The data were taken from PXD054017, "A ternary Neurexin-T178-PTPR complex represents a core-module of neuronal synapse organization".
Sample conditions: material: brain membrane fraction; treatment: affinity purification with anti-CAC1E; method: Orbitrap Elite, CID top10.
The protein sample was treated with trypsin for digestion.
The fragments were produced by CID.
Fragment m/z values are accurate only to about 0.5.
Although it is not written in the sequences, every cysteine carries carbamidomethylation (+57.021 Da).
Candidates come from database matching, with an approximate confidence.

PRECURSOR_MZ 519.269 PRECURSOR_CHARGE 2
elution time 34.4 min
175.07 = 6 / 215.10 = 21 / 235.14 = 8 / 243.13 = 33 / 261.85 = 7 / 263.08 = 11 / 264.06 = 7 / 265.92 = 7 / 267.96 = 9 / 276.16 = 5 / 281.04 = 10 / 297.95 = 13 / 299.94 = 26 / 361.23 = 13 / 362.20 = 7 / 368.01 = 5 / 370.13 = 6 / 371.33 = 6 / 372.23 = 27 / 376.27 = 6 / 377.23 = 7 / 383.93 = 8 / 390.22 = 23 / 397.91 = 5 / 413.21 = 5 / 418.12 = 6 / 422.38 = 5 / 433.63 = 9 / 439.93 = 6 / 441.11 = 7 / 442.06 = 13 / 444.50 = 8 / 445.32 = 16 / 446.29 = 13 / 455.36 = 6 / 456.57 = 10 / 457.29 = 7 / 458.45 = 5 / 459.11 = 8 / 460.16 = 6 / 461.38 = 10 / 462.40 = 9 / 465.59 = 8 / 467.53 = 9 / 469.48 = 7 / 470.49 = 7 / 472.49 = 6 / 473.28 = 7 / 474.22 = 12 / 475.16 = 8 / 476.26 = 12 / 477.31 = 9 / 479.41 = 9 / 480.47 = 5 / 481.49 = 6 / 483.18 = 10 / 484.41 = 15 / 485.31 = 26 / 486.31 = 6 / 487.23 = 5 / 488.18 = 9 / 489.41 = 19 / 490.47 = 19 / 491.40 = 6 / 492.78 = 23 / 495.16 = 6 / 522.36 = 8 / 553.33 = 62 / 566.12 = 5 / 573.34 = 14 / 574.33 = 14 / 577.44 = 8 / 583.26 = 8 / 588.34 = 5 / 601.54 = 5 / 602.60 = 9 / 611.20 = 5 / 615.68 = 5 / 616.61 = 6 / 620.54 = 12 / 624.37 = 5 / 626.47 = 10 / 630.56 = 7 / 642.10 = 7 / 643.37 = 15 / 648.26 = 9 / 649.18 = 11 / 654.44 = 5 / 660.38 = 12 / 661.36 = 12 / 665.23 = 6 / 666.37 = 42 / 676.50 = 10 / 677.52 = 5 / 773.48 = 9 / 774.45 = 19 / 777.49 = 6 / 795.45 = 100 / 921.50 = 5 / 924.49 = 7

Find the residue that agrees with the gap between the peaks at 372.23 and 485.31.
The step is 113.08; leucine or isoleucine (L/I) has residue mass 113.08 and matches it.

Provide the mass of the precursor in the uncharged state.
From (m/z − 1.00728) × 2 we get 1036.523 Da.

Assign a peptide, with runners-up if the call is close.
LEELYNTR, probability 99%

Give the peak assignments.
175.07 (y1), 215.10 (a2), 243.13 (b2), 276.16 (y2), 372.23 (b3), 390.22 (y3), 457.29 (a4), 485.31 (b4), 486.31 (b4 13C), 553.33 (y4), 666.37 (y5), 777.49 (y6-18), 795.45 (y6), 924.49 (y7)

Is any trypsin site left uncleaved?
Zero.

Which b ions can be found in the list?
b2, b3 and b4.